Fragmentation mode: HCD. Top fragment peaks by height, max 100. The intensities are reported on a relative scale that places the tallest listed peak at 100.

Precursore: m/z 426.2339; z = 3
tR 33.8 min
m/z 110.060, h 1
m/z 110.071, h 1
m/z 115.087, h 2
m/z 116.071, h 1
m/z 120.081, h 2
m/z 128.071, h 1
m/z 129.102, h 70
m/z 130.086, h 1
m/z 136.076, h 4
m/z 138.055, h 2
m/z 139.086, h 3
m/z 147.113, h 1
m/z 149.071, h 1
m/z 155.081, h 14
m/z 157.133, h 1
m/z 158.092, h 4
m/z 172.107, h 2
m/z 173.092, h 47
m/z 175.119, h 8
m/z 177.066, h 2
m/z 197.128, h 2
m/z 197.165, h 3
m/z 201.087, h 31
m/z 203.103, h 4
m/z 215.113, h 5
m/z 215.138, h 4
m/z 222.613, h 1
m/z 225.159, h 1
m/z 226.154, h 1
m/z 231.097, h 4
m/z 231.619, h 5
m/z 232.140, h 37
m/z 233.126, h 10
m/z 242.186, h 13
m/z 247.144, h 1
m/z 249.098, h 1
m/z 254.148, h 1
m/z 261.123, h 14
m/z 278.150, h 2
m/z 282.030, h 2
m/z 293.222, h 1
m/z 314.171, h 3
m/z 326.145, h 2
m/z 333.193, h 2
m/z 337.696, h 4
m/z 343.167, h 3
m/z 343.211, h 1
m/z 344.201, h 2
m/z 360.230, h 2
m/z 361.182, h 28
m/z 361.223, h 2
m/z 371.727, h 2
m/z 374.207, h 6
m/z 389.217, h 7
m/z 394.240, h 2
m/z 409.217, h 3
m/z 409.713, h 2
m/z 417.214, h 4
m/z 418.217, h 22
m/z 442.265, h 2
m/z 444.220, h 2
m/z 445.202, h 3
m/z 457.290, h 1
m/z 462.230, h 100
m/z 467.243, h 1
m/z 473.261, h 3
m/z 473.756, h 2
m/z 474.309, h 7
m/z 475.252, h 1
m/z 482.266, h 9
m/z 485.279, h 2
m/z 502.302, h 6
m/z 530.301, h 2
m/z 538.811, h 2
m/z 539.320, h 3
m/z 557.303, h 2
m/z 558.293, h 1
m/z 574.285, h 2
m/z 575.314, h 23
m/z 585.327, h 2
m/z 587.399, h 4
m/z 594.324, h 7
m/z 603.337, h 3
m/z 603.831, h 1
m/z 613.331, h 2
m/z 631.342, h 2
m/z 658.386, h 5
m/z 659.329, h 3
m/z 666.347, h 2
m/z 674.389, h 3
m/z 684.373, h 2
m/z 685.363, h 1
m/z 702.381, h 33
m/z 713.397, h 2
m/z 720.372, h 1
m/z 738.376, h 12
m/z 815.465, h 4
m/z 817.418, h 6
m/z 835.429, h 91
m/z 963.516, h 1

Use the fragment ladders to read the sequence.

The precursor appears at m/z 426.2339 with charge 3+; its neutral mass is 1275.680 Da.

y series, read from the C-terminus, beginning at water plus a proton (19.018):
y1 175.119: +156.101 = R
y2 232.140: +57.021 = G
y3 361.182: +129.042 = E
y4 462.230: +101.048 = T
y5 575.314: +113.084 = L/I
y6 738.376: +163.062 = Y
y7 835.429: +97.053 = P
y8 963.516: +128.087 = K
What remains between the final y ion and the whole peptide (MH+)? 313.17 = a gap, left open

b series from the N-terminal end, starting value H+ (1.007):
b2 201.087: +200.080 = maybe A + E; order not shown
b3 314.171: +113.084 = L/I
b4 442.265: +128.094 = K
b5 539.320: +97.055 = P
b6 702.381: +163.061 = Y
b7 815.465: +113.084 = L/I

Together the steps give [200.080]LKPYLTEGR, with each open stretch written as its mass. L = Leu or Ile.

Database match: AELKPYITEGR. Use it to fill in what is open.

The gap of 200.080 is AE, calculated 200.080.
Total: 1275.682 Da calculated, 1275.680 Da from the precursor.

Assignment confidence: 0.99
Peak identities: imm Y 136.076 | y1-NH3 158.092 | a2 173.092 | y1 175.119 | internal IT-H2O 197.128 | b2 201.087 | internal TE-CO 203.103 | y2-NH3 215.113 | internal IT 215.138 | y4-H2O++ 222.613 | internal KP 226.154 | internal TE 231.097 | y4++ 231.619 | y2 232.140 | internal PY-CO 233.126 | internal LK 242.186 | internal PY 261.123 | b3 314.171 | y3 361.182 | internal PYI 374.207 | internal KPY 389.217 | y7-H2O++ 409.217 | y7++ 418.217 | b4 442.265 | y4-H2O 444.220 | y4-NH3 445.202 | y4 462.230 | y8-H2O++ 473.261 | y8-NH3++ 473.756 | internal PYIT 475.252 | y8++ 482.266 | internal LKPY 502.302 | y9++ 538.811 | b5 539.320 | y5-H2O 557.303 | y5-NH3 558.293 | y5 575.314 | y10-H2O++ 594.324 | a6 674.389 | b6-H2O 684.373 | b6 702.381 | y6-H2O 720.372 | y6 738.376 | b7 815.465 | y7-H2O 817.418 | y7 835.429 | y8 963.516